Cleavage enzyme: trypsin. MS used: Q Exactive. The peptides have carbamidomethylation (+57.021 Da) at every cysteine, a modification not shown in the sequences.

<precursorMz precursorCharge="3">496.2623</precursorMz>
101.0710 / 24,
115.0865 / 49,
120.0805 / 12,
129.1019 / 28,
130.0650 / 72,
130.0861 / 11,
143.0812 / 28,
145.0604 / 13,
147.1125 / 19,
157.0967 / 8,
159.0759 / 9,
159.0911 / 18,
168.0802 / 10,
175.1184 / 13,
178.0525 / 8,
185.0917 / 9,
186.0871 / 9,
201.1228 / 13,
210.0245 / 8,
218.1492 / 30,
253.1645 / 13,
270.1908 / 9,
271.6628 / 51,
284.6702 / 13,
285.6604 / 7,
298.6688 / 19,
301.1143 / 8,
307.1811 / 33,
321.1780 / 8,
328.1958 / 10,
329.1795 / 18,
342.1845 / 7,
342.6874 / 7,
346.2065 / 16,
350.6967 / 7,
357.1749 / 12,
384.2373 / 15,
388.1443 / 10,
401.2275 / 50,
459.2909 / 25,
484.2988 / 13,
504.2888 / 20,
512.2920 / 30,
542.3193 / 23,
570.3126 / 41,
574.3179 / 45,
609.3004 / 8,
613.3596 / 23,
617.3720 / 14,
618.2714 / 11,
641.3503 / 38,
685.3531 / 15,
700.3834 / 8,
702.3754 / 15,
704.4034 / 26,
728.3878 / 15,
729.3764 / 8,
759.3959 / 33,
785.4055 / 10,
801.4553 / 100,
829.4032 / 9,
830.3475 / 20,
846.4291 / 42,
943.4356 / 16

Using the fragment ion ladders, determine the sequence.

The precursor at m/z 496.2623 with charge 3+ has a neutral mass of 1485.765 Da.

y ions read from the C-terminal end; the starting point is water plus a proton (19.018):
y1 147.1125: +128.0947 = K
y2 218.1492: +71.0367 = A
y3 346.2065: +128.0573 = Q
y4 459.2909: +113.0844 = L/I
y5 574.3179: +115.0270 = D
y6 702.3754: +128.0575 = Q
y7 759.3959: +57.0205 = G
y8 846.4291: +87.0332 = S
Taking the last y ion from MH+ leaves 640.34 = unidentified residues

b series, N-terminal end first, starting from the mass of a proton (1.007):
b2 270.1908: +269.1835 = a gap consistent with L/I + R
b3 384.2373: +114.0465 = N
b4 570.3126: +186.0753 = W
b5 641.3503: +71.0377 = A
b6 728.3878: +87.0375 = S
b7 785.4055: +57.0177 = G

Sequence with mass gaps: [269.1835]NWASGQDLQAK. L is written for L/I.

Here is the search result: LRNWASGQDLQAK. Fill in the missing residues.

269.1835: LR, 269.185 by calculation
The peptide's calculated mass is 1485.769 Da.

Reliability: secure
Peak annotations: 101.0710 -> immonium Q | 129.1019 -> y1-H2O | 130.0861 -> y1-NH3 | 147.1125 -> y1 | 159.0911 -> immonium W | 201.1228 -> y2-NH3 | 218.1492 -> y2 | 253.1645 -> b2-NH3 | 270.1908 -> b2 | 285.6604 -> b4 2+ | 301.1143 -> GQD internal | 321.1780 -> b5 2+ | 328.1958 -> y3-H2O | 329.1795 -> y3-NH3 | 342.6874 -> y6-H2O 2+ | 346.2065 -> y3 | 357.1749 -> QDL internal | 384.2373 -> b3 | 388.1443 -> SGQD internal | 459.2909 -> y4 | 542.3193 -> a4 | 570.3126 -> b4 | 574.3179 -> y5 | 609.3004 -> y11 2+ | 613.3596 -> a5 | 641.3503 -> b5 | 685.3531 -> y6-NH3 | 700.3834 -> a6 | 702.3754 -> y6 | 728.3878 -> b6 | 759.3959 -> y7 | 785.4055 -> b7 | 829.4032 -> y8-NH3 | 846.4291 -> y8